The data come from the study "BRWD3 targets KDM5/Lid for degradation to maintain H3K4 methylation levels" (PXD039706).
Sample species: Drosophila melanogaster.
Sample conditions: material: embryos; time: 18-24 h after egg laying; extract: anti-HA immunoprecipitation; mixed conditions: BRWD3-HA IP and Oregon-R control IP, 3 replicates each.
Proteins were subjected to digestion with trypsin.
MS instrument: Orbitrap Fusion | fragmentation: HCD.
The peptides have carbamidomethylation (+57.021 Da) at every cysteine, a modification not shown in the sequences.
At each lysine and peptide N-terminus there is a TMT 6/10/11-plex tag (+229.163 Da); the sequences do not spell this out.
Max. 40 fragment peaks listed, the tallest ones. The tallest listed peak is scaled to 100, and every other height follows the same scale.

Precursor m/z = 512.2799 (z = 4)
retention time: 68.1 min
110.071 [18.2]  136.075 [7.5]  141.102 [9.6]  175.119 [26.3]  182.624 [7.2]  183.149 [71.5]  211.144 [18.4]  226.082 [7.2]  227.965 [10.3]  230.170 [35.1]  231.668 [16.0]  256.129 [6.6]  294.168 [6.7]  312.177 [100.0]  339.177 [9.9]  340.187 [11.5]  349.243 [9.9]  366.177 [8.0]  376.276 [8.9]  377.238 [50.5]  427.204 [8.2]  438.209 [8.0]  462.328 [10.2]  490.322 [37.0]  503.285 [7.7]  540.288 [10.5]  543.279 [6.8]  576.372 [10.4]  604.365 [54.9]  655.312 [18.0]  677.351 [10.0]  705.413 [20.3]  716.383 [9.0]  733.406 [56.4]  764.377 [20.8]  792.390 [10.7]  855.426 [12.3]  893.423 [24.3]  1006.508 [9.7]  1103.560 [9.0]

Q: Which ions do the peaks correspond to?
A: 175.119 (y1), 312.177 (y2), 427.204 (y3), 540.288 (y4), 677.351 (y5), 339.177 (y5 2+), 764.377 (y6), 893.423 (y7), 1006.508 (y8), 1103.560 (y9), 377.238 (b1), 490.322 (b2), 604.365 (b3), 733.406 (b4), 294.168 (y2-H2O), 438.209 (y7-H2O 2+), 543.279 (y9-H2O 2+), 716.383 (b4-NH3), 349.243 (a1), 462.328 (a2), 576.372 (a3), 705.413 (a4), 183.149 (internal PL-CO), 211.144 (internal PL), 340.187 (internal EPL), 366.177 (internal HLD), 110.071 (imm(H)), 230.170 (intact tag)

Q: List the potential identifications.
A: FINEPLPIESHLDHR (99%)